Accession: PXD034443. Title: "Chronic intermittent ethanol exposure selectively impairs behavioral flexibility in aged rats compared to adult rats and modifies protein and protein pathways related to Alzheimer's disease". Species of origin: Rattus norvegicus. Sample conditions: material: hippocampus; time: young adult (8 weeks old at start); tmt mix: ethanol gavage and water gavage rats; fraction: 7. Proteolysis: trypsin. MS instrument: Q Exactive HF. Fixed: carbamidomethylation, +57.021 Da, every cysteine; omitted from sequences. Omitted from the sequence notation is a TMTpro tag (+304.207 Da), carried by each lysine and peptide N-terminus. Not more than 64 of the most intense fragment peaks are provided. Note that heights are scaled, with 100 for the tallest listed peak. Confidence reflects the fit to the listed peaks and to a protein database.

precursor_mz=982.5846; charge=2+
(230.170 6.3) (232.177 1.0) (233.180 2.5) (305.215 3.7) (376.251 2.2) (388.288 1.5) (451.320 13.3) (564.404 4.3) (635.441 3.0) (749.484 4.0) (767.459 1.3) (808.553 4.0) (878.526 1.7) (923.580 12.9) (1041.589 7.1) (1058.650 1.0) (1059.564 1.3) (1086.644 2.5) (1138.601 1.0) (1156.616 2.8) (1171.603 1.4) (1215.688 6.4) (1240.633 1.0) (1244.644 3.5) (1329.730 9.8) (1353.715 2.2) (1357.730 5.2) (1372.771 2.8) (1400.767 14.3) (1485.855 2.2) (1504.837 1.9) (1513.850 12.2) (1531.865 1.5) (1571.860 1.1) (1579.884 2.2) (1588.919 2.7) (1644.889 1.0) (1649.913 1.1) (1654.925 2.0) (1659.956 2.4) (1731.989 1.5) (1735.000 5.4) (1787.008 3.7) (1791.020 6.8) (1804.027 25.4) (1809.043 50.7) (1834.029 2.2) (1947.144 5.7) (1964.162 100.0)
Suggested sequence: AKDYENAIK [secure, 99%]
Formula: C70[13C]21H149N15[15N]6O25
Calculated monoisotopic mass: 1963.1560 Da
Mass error: -0.7 ppm
Intensity explained: 60%
Precursor neutral mass: 1963.155 Da
Labelled peaks: 1964.162 p, 1400.767 b7, 451.320 y1, 923.580 b3, 1513.850 b8, 1329.730 b6, 1041.589 y6, 1215.688 b5, 564.404 y2, 749.484 y4, 808.553 b2, 305.215 tag ion, 635.441 y3, 1156.616 y7, 1372.771 a7, 1588.919 y8, 1086.644 b4, 376.251 b1, 1485.855 a8, 878.526 y5, 1138.601 y7-H2O, 1058.650 a4